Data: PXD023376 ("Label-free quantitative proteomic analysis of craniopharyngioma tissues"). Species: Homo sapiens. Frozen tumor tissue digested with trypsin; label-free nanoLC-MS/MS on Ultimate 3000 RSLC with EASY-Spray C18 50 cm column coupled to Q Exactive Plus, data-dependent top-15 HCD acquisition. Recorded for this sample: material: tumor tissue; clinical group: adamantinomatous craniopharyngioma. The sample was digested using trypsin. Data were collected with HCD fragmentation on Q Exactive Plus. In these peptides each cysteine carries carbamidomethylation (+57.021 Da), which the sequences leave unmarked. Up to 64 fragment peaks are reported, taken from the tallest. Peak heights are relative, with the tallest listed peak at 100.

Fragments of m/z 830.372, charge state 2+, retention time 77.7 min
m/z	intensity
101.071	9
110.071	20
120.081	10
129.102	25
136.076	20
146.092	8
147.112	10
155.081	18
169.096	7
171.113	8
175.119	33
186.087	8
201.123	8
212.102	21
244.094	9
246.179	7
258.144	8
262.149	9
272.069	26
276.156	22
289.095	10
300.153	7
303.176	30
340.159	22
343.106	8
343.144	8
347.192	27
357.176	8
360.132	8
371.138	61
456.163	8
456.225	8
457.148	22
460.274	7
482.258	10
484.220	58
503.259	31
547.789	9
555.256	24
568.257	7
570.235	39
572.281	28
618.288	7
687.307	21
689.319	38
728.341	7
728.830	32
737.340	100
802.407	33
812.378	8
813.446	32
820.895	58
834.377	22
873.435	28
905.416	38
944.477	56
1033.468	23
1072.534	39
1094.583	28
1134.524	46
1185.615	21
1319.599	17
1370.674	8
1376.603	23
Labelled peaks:
* 175.119 = y1+ +R
* 262.149 = y2+ +S
* 572.281 = y4+ +FY
* 687.307 = y5+ +D
* 834.377 = y6+ +F
* 905.416 = y7+ +A
* 1033.468 = y8+ +Q
* 1134.524 = y9+ +T
* 1319.599 = y11+ +GQ
* 1376.603 = y12+ +G
* 737.340 = y13++ +P
* 555.256 = y4-NH3+
* 728.341 = y13-H2O++
* 728.830 = y13-NH3++
* 212.102 = int. PGG
* 340.159 = int. PGGQ
* 101.071 = imm Q
* 120.081 = imm F
* 136.076 = imm Y
Match: GEPGGQTQAFDFYSR (99%)
Modifications: none | Elemental formula: C73H102N20O25 | Calculated monoisotopic mass: 1658.7325 Da | Explained intensity: 36% | Bond coverage: 11 of 14 | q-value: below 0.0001 | Source protein: Phenazine biosynthesis-like domain-containing protein (PBLD, P30039) | Protein positions: 202-216 | Protein's organism: Homo sapiens
Further peaks fit a co-eluting peptide: QCANLQAAIADAEQR (2+, m/z 829.90): b2+ 289.095, y2+ 303.176, b3+ 360.132, y4+ 503.259, y6+ 689.319, y7+ 802.407, y8+ 873.435, y9+ 944.477, y10+ 1072.534, y11+ 1185.615